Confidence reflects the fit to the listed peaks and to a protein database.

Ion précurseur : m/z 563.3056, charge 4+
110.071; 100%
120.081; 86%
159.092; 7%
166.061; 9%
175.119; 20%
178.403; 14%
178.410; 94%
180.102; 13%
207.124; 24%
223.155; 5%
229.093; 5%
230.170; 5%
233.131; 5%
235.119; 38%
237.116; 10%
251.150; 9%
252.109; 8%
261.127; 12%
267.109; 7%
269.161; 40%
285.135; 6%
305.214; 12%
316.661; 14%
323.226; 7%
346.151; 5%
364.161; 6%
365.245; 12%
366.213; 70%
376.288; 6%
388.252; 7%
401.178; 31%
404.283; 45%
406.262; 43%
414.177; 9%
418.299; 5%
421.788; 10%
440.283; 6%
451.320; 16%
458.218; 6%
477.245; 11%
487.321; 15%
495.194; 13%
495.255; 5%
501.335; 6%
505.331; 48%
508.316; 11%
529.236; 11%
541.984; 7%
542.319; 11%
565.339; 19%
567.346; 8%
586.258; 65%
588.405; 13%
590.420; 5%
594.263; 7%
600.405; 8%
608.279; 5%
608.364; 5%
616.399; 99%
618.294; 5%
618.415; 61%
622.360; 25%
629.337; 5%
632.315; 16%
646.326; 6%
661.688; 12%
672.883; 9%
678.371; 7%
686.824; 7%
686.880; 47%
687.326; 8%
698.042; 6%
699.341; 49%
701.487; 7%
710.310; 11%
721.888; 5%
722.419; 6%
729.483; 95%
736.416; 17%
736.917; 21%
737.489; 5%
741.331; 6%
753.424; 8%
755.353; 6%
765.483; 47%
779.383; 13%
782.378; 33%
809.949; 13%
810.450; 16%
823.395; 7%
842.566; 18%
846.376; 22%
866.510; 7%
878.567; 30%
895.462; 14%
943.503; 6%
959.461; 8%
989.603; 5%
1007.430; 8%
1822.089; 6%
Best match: [+304.2071]-VTLFLHNNEVFHEPHI
How sure: confident
Could also be: none found
Precursor mass error: +0.7 ppm
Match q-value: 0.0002
Source protein: Multifunctional procollagen lysine hydroxylase and glycosyltransferase LH3 (PLOD3, O60568)
Position in protein: 328-343
Taxon: Homo sapiens
Observed mass: 2249.193 Da
Termini: one end was not made by the enzyme
Stretches of unproven order: H15-I16
Peak labels: {"110.071": "immonium H", "120.081": "immonium F", "366.213": "y3", "618.415": "b3", "505.331": "b2", "765.483": "b4", "686.880": "b9++", "404.283": "b1", "269.161": "y2", "235.119": "int(PH)", "878.567": "b5", "622.360": "b8++", "207.124": "int(PH-CO)", "736.917": "b10++ isotope", "565.339": "b7++", "736.416": "b10++", "632.315": "y5", "810.450": "b11++ isotope", "487.321": "b2-H2O", "316.661": "y5++", "779.383": "y6", "495.194": "int(HNNE)", "809.949": "b11++", "305.214": "tag ion", "477.245": "y4-H2O", "508.316": "b6++", "251.150": "y2-H2O", "414.177": "int(FHE)", "687.326": "y11++ isotope", "252.109": "int(HN)", "600.405": "b3-H2O", "267.109": "int(HE)", "686.824": "y11++", "678.371": "b9-NH3++", "458.218": "y11+++", "376.288": "a1", "364.161": "int(HEP)", "285.135": "int(FH)", "737.489": "a4", "346.151": "int(HEP-H2O)", "495.255": "y4", "618.294": "y10++", "590.420": "a3", "229.093": "int(NN)"}

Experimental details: The sample is from Homo sapiens. The sample: strain: HCT116; material: cell lysate; extract: soluble fraction after 48-58 °C heat gradient; multiplexed treatments: water control, O-acetyl-ADP-ribose, ADP-ribose, nicotinamide, NAD, AMP (1 mM each). The proteins had been digested by trypsin. Fragment spectra were generated by HCD and measured on Orbitrap Fusion Lumos.